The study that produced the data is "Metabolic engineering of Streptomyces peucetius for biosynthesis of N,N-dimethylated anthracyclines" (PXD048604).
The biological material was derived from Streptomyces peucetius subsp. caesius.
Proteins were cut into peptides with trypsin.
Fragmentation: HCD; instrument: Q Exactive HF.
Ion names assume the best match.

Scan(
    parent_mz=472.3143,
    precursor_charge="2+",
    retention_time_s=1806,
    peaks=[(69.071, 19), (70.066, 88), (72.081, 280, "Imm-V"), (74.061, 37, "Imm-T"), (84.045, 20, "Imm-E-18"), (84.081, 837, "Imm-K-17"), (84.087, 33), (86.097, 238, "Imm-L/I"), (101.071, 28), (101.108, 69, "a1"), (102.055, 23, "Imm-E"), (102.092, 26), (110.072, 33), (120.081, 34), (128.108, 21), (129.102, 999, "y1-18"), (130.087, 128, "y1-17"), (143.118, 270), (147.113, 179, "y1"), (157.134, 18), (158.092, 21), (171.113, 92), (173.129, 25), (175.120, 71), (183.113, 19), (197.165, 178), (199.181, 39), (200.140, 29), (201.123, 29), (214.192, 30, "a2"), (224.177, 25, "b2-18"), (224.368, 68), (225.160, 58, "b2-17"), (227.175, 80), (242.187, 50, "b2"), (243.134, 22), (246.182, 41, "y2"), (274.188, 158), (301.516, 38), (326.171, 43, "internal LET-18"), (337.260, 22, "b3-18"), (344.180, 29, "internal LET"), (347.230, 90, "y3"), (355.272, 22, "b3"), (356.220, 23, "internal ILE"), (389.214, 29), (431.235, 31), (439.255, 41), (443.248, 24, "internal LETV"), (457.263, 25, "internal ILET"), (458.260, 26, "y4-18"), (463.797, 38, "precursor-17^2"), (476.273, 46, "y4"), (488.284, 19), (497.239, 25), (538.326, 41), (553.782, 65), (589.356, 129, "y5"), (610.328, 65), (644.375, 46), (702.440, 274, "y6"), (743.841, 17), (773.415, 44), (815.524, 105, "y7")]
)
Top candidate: KIILETVK - very high
PTMs: none | Elemental formula: C44H82N10O12 | Monoisotopic mass: 942.6114 Da | Precursor error: +2.8 ppm